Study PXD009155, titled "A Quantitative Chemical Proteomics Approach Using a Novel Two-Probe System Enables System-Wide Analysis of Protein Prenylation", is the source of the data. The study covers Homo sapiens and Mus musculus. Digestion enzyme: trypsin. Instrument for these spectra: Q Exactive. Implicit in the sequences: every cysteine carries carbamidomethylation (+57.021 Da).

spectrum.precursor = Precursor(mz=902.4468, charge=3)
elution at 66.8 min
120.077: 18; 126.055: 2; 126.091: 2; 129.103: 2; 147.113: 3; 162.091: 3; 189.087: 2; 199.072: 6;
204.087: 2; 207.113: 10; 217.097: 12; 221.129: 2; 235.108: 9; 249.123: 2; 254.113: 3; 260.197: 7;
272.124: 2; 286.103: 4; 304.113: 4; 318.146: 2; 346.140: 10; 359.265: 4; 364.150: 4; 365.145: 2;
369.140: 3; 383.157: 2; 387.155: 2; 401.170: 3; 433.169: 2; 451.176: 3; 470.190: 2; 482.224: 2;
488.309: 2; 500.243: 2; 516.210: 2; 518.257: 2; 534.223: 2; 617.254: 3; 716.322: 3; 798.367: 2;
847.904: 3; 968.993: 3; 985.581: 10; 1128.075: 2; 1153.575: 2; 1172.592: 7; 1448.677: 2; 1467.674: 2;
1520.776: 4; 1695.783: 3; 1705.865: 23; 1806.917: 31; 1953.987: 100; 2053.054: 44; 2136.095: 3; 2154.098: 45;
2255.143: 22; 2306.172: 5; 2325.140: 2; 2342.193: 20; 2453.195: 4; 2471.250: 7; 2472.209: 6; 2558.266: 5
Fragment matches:
147.11 → y1 +K
260.20 → y2 +L
359.27 → y3 +V
488.31 → y4 +E
985.58 → y8
1520.78 → y12
1705.87 → y14 +GQ
1806.92 → y15 +T
1953.99 → y16 +F
2053.05 → y17 +V
2154.10 → y18 +T
2255.14 → y19 +T
1128.08 → y19 2+
2342.19 → y20 +S
2471.25 → y21 +E
2558.27 → y22 +S
235.11 → b2 +FS
364.15 → b3 +E
129.10 → y1-H2O
968.99 → y16-NH3 2+
2136.10 → y18-H2O
2325.14 → y20-NH3
2453.20 → y21-H2O
217.10 → b2-H2O
346.14 → b3-H2O
433.17 → b4-H2O
534.22 → b5-H2O
207.11 → a2
189.09 → int ST
221.13 → int FT-CO
249.12 → int FT
286.10 → int SES-H2O
304.11 → int SES
126.09 → immonium K(ac)-NH3
ID: FSESTTVFTGQCFIDRNGK(ac)EVLK
Posterior probability: 85%
Calculated monoisotopic mass: 2704.3167 Da | Precursor error: +0.7 ppm | Explained intensity: 81% | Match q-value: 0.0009 | From protein: Avidin (AVD, P02701) | Position in protein: 96-118 | Protein's organism: Gallus gallus | Residues whose order the peaks leave open: G10-Q11, C12-D15, R16-K19